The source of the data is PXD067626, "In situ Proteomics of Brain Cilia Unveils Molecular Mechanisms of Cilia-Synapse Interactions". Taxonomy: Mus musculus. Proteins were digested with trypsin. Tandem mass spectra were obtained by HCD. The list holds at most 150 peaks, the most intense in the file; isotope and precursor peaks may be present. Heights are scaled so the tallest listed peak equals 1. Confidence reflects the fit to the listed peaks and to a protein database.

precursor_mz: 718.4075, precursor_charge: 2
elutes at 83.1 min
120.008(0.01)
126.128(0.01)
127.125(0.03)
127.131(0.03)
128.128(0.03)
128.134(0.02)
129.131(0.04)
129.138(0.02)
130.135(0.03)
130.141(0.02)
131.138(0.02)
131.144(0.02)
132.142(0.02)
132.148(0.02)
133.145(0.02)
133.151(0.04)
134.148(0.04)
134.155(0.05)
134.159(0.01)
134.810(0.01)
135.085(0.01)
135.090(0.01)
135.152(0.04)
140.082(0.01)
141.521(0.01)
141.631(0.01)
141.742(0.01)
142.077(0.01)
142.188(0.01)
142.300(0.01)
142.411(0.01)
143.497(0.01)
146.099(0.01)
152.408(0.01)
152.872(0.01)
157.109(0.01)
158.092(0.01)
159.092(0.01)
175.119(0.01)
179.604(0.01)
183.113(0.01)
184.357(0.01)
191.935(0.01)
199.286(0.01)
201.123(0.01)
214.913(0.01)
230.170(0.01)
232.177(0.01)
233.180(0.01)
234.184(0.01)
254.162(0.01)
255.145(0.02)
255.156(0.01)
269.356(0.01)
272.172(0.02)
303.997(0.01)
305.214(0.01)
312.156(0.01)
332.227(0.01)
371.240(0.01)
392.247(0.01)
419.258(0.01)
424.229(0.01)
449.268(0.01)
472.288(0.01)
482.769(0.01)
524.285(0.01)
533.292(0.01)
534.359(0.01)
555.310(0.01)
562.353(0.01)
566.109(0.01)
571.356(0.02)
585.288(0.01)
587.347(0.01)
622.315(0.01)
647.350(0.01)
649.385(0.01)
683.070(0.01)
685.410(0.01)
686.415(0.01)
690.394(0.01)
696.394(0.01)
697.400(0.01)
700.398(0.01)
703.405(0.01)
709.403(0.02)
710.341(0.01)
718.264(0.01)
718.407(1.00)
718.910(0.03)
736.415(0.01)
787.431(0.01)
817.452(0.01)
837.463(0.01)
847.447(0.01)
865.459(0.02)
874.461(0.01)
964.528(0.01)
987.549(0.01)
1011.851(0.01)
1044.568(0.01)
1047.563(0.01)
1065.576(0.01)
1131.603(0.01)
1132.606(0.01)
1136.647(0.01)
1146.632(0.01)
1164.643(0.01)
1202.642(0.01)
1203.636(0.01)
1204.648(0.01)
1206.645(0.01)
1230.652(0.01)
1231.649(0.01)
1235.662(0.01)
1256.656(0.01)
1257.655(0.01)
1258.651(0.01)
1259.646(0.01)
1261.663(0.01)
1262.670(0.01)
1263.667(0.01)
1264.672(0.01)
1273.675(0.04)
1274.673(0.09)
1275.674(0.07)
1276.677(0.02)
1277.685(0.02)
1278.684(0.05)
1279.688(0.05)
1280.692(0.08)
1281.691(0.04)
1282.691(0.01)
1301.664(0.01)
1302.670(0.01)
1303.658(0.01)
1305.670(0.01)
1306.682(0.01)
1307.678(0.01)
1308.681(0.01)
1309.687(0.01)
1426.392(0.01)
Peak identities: reporter ion 126.128, reporter ion 127.125, reporter ion 127.131, reporter ion 128.128, reporter ion 128.134, reporter ion 129.131, reporter ion 129.138, reporter ion 130.135, reporter ion 130.141, reporter ion 131.138, reporter ion 131.144, reporter ion 132.142, reporter ion 132.148, reporter ion 133.145, reporter ion 133.151, reporter ion 134.148, reporter ion 134.155, reporter ion 134.159, reporter ion 135.152, y1-H2O+ 157.109, y1-NH3+ 158.092, y1+ 175.119, y2-H2O+ 254.162, y2-NH3+ 255.145, y2+ 272.172, whole tag 305.214, y3+ 371.240, b1+ 392.247, b2+ 449.268, y4+ 472.288, a3+ 534.359, b3+ 562.353, y5+ 571.356, b4+ 649.385, y6+ 700.398, prec-H2O++ 709.403, prec++ 718.407, prec++ isotope 718.910, b5+ 736.415, y7+ 787.431, a6+ 837.463, b6-H2O+ 847.447, b6+ 865.459, y8+ 874.461, b7+ 964.528, y9+ 987.549, y10+ 1044.568, b8-H2O+ 1047.563, b8+ 1065.576, a9+ 1136.647, b9-H2O+ 1146.632, b9+ 1164.643
ID: [+304.2071]-SGISSEVTVPR, high
Modifications: a TMTpro tag on the N-terminus
Chemical formula: C55[13C]7H107N15[15N]2O21
Monoisotopic mass: 1434.8003 Da
Bond coverage: 10 of 10
Protein: Tenascin-R (Tnr, Q8BYI9)
Organism: Mus musculus
Measured neutral mass: 1434.800 Da
Specificity: one end was not made by the enzyme
Order taken from the database: none